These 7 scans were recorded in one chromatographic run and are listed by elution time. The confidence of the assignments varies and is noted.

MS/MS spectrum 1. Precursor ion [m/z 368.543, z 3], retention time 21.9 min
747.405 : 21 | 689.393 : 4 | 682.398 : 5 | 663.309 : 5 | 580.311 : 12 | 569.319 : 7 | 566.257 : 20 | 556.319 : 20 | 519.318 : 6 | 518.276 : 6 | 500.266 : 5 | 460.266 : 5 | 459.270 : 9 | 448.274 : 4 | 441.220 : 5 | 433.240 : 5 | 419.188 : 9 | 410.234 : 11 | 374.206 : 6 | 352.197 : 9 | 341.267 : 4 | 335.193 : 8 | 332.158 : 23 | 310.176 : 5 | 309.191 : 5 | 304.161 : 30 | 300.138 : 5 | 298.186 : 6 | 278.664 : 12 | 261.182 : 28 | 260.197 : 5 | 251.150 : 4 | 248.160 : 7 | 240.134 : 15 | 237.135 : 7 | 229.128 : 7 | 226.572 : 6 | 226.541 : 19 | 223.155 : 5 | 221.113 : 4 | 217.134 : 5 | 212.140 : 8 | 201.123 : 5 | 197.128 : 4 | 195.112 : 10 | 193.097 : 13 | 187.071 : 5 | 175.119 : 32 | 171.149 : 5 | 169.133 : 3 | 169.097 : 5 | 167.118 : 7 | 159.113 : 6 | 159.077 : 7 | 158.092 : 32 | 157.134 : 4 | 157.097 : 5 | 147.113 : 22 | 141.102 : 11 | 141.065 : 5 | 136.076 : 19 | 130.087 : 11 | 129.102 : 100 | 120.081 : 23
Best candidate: VEKPMALSTK
Conf.: good, 90%
Intensity explained: 25%
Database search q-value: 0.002
Annotation: y1 (147.11), y2 (248.16), y3 (335.19), y4 (448.27), y7 (747.41), y7^2+ (374.21), y1-H2O (129.10), y1-NH3 (130.09), a2 (201.12)

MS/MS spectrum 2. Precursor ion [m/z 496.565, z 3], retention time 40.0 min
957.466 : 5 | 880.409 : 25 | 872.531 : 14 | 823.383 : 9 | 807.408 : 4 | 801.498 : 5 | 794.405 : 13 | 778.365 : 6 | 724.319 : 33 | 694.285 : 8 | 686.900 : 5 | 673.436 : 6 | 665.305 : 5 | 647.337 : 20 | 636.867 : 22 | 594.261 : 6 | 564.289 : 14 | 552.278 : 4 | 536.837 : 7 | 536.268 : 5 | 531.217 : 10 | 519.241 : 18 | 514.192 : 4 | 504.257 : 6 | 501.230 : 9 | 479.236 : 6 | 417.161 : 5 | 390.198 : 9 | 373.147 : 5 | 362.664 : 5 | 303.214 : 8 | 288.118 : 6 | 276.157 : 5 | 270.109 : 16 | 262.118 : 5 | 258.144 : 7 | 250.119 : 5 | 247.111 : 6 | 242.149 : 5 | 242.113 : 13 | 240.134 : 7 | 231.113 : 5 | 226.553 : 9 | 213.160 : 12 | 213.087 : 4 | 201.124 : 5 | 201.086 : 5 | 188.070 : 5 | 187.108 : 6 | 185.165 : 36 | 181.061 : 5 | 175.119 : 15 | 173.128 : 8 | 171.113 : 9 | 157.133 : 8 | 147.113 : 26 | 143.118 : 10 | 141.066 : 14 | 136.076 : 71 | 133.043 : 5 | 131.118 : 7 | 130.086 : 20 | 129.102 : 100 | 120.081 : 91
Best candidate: GT(-h2o)EFNYFKENEK
Conf.: tentative, 45%
Close rivals: GTE(-h2o)FNYFKENEK, speculative, 35%
Annotation for the leading candidate: y1 (147.11), y2 (276.16), y3 (390.20), y4 (519.24), y5 (647.34), y6 (794.41), y7 (957.47), y7^2+ (479.24), b2 (141.07), b3 (270.11), b5 (531.22), b6 (694.29), y1-H2O (129.10), y1-NH3 (130.09), y2-H2O (258.14), y4-H2O (501.23), y10-H2O^2+ (665.31), b5-NH3 (514.19), a3 (242.11), int(T(-h2o)E) (213.09), int(FN) (262.12), imm. F (120.08), imm. Y (136.08)

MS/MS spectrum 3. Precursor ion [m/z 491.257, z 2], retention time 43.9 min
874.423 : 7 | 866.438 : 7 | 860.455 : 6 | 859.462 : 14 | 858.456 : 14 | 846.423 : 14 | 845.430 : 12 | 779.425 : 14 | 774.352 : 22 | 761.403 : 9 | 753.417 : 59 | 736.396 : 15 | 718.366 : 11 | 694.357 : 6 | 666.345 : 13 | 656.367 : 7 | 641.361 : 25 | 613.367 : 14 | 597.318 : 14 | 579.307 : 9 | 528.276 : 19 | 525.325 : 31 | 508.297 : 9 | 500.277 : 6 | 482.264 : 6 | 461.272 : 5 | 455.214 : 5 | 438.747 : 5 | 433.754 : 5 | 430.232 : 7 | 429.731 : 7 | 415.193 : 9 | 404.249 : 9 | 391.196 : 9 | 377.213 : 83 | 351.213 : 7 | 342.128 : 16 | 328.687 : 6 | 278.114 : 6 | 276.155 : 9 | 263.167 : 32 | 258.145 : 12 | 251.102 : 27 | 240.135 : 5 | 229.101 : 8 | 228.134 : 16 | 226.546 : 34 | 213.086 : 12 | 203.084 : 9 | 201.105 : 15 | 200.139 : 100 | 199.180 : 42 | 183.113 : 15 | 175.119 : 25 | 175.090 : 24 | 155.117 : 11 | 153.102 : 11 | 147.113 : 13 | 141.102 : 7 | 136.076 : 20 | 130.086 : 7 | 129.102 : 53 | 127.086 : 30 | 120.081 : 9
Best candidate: AMIYNIEK
Conf.: fair, 70%
Annotation: y1 (147.11), y2 (276.16), y5 (666.35), y6 (779.43), b2 (203.08), y1-H2O (129.10), y1-NH3 (130.09), y2-H2O (258.15), a2 (175.09), imm. Y (136.08)

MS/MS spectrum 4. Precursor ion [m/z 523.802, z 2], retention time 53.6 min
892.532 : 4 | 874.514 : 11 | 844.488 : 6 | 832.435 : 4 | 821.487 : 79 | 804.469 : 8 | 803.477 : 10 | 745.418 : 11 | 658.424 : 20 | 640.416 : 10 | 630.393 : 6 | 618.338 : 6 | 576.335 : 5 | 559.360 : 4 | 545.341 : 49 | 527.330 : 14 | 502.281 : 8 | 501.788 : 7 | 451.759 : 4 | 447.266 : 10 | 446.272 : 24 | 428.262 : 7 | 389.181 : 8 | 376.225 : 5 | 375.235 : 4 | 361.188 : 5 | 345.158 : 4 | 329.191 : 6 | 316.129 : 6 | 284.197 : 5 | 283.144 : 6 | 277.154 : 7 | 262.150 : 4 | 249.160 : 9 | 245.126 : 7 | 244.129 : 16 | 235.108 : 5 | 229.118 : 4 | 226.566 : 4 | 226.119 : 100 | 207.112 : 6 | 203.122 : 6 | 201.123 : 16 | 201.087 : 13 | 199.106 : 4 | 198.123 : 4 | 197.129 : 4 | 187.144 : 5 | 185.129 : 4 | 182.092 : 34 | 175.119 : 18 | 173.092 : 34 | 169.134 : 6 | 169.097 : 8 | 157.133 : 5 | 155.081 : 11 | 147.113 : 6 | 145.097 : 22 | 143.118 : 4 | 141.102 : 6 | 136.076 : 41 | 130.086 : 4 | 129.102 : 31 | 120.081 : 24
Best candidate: T(-h2o)AAYIVAISR
Conf.: tentative, 40%
Annotation: y1 (175.12), y2 (262.15), y3 (375.24), y4 (446.27), y5 (545.34), y6 (658.42), y7 (821.49), y8 (892.53), b2 (155.08), b3 (226.12), b4 (389.18), y2-NH3 (245.13), y4-H2O (428.26), y5-H2O (527.33), y6-H2O (640.42), y7-H2O (803.48), y8-H2O (874.51), a3 (198.12), a4 (361.19), int(AI-CO) (157.13), int(AI) (185.13), int(IS) (201.12), int(AY-CO) (207.11), int(AY) (235.11), int(YI-CO) (249.16), int(YI) (277.15), int(IVA) (284.20), int(YIV) (376.23), imm. Y (136.08)

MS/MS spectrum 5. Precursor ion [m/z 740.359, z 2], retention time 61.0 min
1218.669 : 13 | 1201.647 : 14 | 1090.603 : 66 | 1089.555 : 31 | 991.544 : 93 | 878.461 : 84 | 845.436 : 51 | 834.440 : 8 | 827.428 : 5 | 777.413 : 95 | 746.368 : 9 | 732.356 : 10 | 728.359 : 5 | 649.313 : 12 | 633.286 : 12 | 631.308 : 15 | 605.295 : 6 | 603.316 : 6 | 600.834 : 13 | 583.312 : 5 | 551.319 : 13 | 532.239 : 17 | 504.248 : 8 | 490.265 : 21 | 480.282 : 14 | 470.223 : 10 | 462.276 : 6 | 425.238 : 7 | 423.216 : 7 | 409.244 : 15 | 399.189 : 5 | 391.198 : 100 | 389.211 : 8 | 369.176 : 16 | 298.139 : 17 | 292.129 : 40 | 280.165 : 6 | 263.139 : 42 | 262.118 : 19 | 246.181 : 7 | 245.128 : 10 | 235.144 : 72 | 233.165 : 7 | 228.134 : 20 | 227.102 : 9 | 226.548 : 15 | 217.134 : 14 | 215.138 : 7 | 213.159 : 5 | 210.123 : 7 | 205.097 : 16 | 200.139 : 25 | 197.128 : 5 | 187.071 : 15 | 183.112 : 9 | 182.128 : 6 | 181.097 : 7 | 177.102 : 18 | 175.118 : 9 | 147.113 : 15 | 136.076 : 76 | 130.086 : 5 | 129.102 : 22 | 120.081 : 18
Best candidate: GFGEPFPVSAEQSK
Conf.: good, 85%
Intensity explained: 17%
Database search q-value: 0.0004
Annotation: y1 (147.11), y6 (649.31), y8 (845.44), y8^2+ (423.22), y10 (1089.56), b2 (205.10), b3 (262.12), y1-H2O (129.10), y1-NH3 (130.09), y6-H2O (631.31), y8-H2O (827.43), a2 (177.10), imm. F (120.08)

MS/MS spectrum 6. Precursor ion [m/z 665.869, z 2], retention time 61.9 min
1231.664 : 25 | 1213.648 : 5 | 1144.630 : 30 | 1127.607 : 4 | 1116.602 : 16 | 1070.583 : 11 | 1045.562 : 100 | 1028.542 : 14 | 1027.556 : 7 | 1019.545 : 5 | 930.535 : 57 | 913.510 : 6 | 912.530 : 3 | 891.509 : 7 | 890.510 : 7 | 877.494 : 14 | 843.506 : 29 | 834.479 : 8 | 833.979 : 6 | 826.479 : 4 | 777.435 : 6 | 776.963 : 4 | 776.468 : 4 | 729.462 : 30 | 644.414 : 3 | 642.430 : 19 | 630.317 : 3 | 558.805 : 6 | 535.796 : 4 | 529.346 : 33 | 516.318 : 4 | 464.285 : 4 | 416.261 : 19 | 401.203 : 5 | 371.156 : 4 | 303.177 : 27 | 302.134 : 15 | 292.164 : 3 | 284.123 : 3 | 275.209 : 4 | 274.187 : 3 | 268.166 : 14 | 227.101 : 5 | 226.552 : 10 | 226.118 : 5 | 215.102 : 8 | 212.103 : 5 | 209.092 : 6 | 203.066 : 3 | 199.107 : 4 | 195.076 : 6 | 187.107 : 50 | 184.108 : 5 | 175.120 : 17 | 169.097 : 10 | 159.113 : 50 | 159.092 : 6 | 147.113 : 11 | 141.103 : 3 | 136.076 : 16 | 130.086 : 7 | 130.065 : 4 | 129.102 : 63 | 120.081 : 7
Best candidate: VSVDSNSILLGAR
Conf.: firm, 99%
Intensity explained: 65%
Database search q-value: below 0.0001
Annotation: y1 (175.12), y3 (303.18), y4 (416.26), y5 (529.35), y6 (642.43), y7 (729.46), y8 (843.51), y9 (930.54), y10 (1045.56), y11 (1144.63), y12 (1231.66), b2 (187.11), b4 (401.20), y8-NH3 (826.48), y9-H2O (912.53), y9-NH3 (913.51), y10-H2O (1027.56), y11-NH3 (1127.61), y12-H2O (1213.65), b2-H2O (169.10), b3-H2O (268.17), a2 (159.11), int(DS) (203.07), int(VD) (215.10), int(SVD-H2O) (284.12), int(SVD) (302.13)

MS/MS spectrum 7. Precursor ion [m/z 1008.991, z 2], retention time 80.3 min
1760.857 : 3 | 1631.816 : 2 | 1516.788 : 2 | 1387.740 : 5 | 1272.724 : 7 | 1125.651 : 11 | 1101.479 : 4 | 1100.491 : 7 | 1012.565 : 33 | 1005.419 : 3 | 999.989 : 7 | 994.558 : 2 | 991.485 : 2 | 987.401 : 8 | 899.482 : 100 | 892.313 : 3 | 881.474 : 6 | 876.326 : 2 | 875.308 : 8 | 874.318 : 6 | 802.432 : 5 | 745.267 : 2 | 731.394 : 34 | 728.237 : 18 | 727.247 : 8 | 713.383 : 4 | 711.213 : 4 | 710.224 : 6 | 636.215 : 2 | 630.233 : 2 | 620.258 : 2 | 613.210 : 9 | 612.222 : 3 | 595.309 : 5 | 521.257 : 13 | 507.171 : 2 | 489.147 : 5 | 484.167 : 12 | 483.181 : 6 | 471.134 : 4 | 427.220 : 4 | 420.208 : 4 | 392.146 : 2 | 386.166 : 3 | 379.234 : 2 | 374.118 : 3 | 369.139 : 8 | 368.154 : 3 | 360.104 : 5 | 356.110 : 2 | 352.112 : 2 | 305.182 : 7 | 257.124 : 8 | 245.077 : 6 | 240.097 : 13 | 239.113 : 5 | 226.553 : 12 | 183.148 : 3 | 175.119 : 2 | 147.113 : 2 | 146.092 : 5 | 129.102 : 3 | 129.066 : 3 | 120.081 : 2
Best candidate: QQEDEDFIIPAPITDGTK
Conf.: firm, 99%
Intensity explained: 89%
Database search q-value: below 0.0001
Annotation: y1 (147.11), y3 (305.18), y4 (420.21), y5 (521.26), y7 (731.39), y8 (802.43), y9 (899.48), y10 (1012.57), y11 (1125.65), y12 (1272.72), y13 (1387.74), y14 (1516.79), y15 (1631.82), y16 (1760.86), b2 (257.12), b3 (386.17), b5 (630.23), b6 (745.27), b8 (1005.42), y1-H2O (129.10), y7-H2O (713.38), y9-H2O (881.47), y10-H2O (994.56), b2-H2O (239.11), b2-NH3 (240.10), b3-H2O (368.15), b3-NH3 (369.14), b4-H2O (483.18), b4-NH3 (484.17), b5-H2O (612.22), b5-NH3 (613.21), b6-H2O (727.25), b6-NH3 (728.24), b7-H2O (874.32), b7-NH3 (875.31), b8-H2O (987.40), b9-H2O (1100.49), b9-NH3 (1101.48), precursor-H2O^2+ (999.99), int(ED) (245.08), int(EDE-H2O) (356.11), int(DED) (360.10), int(EDE) (374.12), int(IPAP) (379.23), int(EDF) (392.15), int(PITD) (427.22), int(EDED) (489.15), int(DEDF) (507.17), int(PAPITD) (595.31), imm. F (120.08)

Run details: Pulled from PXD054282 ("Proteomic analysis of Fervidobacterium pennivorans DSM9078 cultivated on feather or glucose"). The biological material was derived from Fervidobacterium pennivorans DSM 9078. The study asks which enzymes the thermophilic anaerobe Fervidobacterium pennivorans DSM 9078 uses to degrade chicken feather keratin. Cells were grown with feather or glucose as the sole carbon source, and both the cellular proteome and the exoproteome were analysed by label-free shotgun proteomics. Conditions of this sample: strain: DSM 9078; genome: CP003260. Proteins were proteolysed with trypsin. The data come from Orbitrap Exploris 480.